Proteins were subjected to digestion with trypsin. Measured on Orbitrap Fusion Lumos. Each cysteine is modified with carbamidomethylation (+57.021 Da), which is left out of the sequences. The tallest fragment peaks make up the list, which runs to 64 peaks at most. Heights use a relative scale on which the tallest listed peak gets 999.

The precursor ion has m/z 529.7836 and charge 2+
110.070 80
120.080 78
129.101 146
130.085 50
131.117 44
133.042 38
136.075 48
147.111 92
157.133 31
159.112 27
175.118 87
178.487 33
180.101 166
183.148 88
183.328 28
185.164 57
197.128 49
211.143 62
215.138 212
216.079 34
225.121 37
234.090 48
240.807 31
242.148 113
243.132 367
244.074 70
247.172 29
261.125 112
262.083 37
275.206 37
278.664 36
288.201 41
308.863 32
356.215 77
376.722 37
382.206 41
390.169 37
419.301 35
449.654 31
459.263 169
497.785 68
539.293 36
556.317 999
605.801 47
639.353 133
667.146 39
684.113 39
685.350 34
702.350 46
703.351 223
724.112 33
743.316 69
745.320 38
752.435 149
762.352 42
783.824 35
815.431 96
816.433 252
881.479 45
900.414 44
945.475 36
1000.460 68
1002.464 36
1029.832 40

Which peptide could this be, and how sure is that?
* IEIM[Oxidation]PGGGLR - 99%

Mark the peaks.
{"y1": 175.118, "a2": 215.138, "b2-H2O": 225.121, "b2": 243.132, "int IM[Oxidation]": 261.125, "y6++": 278.664, "y2": 288.201, "b3": 356.215, "int PGGGL": 382.206, "int EIM[Oxidation]": 390.169, "y5": 459.263, "precursor-CH4SO++": 497.785, "y6-NH3": 539.293, "y6": 556.317, "y7-CH4SO": 639.353, "y7": 703.351, "y8-CH4SO": 752.435, "y8": 816.433, "y9-CH4SO": 881.479, "y9": 945.475}

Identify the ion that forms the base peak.
mz=556.317; ion=y6; description=the last 6 residues (PGGGLR), charge 1+

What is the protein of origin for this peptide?
PF03932 family protein CutC (cutC, A5FNC3), residues 174 to 183.